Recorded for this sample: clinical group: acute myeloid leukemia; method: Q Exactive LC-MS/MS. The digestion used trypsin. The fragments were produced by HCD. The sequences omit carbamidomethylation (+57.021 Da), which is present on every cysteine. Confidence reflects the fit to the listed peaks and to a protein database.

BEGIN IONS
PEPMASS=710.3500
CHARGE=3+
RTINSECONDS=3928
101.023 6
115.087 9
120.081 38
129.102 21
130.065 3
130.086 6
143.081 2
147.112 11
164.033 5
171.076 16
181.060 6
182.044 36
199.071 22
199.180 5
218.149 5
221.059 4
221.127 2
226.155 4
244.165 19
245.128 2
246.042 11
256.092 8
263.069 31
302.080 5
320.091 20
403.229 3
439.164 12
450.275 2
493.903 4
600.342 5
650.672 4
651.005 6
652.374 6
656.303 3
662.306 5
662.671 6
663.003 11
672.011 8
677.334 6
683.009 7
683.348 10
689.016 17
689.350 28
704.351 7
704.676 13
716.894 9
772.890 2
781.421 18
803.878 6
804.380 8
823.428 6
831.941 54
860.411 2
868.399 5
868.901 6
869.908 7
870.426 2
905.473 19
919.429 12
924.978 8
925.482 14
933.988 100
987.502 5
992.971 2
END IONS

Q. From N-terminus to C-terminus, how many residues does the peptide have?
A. Residue count: 18.

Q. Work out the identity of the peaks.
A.
* 115.087 = internal AA-CO
* 120.081 = imm F
* 129.102 = y(1)-H2O
* 130.086 = y(1)-NH3
* 143.081 = internal AA
* 147.112 = y(1)
* 199.071 = b(2)-CH4SO
* 218.149 = y(2)
* 256.092 = b(3)-CH4SO
* 263.069 = b(2)
* 302.080 = b(3)-H2O
* 320.091 = b(3)
* 403.229 = y(4)
* 450.275 = y(8)++
* 652.374 = y(11)++
* 689.016 = prec-CH4SO+++
* 689.350 = prec-CH4SO+++ isotope
* 704.351 = prec-H2O+++
* 704.676 = prec-NH3+++
* 716.894 = y(12)++
* 781.421 = y(13)++
* 823.428 = y(14)-NH3++
* 831.941 = y(14)++
* 905.473 = y(15)++
* 924.978 = y(16)-H2O++
* 925.482 = y(16)-NH3++
* 933.988 = y(16)++

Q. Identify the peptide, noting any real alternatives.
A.
- DM(ox)GFTEEEFKRLNINAAK - almost certain, 99%

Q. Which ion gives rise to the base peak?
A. m/z 933.988 = y(16)++; the last 16 residues (GFTEEEFKRLNINAAK), charge 2+.

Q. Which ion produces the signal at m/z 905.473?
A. m/z 905.473: y(15)++, the last 15 residues (FTEEEFKRLNINAAK), charge 2+.

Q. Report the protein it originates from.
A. Adenosine deaminase (ADA, P00813), residues 314 to 331.